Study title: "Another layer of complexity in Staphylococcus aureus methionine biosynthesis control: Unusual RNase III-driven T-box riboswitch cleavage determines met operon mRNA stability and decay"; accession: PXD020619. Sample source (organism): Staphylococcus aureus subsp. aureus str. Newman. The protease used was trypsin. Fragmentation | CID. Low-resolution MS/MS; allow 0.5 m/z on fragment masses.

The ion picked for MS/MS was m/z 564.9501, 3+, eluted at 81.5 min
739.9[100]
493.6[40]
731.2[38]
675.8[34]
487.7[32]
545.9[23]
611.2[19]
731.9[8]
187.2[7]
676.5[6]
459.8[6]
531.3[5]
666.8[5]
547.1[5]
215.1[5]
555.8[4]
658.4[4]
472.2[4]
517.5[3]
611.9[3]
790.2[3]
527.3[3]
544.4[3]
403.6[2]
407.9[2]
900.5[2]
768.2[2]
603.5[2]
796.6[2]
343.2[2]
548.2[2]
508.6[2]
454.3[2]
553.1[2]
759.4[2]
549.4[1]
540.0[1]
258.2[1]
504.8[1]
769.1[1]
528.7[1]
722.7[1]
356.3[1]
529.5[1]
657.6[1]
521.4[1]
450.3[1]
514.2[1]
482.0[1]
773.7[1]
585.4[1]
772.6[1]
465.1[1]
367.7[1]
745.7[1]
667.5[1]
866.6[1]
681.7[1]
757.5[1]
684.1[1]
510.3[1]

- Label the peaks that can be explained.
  [(459.8, "y8 2+"), (517.5, "y9 2+"), (545.9, "y10 2+"), (611.2, "y11 2+"), (675.8, "y12 2+"), (739.9, "y13 2+"), (493.6, "y13 3+"), (215.1, "b2"), (472.2, "b4"), (603.5, "b5"), (666.8, "y12-H2O 2+"), (187.2, "a2")]

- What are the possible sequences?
  #1 TLQEMGDIAHQLGNR(+10.01) (prob. 0.99)